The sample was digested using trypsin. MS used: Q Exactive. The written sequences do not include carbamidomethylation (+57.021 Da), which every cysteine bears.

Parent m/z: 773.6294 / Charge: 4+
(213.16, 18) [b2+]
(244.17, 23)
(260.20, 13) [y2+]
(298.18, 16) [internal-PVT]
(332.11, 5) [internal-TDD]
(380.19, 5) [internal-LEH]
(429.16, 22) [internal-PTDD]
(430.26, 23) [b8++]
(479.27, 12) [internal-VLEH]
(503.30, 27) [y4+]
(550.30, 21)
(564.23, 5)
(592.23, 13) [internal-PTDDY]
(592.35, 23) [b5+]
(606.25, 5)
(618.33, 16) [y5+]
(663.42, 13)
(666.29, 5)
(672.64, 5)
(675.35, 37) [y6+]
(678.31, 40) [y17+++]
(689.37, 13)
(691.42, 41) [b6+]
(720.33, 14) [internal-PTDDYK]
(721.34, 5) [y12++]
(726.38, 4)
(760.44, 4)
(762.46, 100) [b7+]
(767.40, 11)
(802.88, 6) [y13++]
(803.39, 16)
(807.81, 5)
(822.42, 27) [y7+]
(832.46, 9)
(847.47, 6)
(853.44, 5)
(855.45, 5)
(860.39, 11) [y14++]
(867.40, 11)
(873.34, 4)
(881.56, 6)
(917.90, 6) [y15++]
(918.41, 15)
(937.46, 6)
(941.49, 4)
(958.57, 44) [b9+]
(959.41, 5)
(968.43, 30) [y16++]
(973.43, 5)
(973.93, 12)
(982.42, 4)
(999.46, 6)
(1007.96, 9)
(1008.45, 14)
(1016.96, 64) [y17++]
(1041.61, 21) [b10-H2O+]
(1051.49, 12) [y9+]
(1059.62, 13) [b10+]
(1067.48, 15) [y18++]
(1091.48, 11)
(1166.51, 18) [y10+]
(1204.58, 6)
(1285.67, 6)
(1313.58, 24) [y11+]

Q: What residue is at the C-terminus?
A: K, that is, lysine.

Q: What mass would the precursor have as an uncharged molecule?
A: The calculation (m/z − 1.00728) × 4 returns 3090.488 Da.

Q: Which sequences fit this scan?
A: LVLEHVAPVTPTDDYKFDNDFGN(+0.98)GWLK
Estimated confidence: 99%
Next best: none found

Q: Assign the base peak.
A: That peak, m/z 762.46, is b7+: the first 7 residues (LVLEHVA), charge 1+.

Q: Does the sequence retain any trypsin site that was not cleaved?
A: Yes, 1; the enzyme did not cut after K16.

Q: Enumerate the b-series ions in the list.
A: b2, b5, b6, b7, b8, b9 and b10.

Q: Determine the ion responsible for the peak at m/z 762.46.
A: m/z 762.46 represents b7+, namely the first 7 residues (LVLEHVA), charge 1+.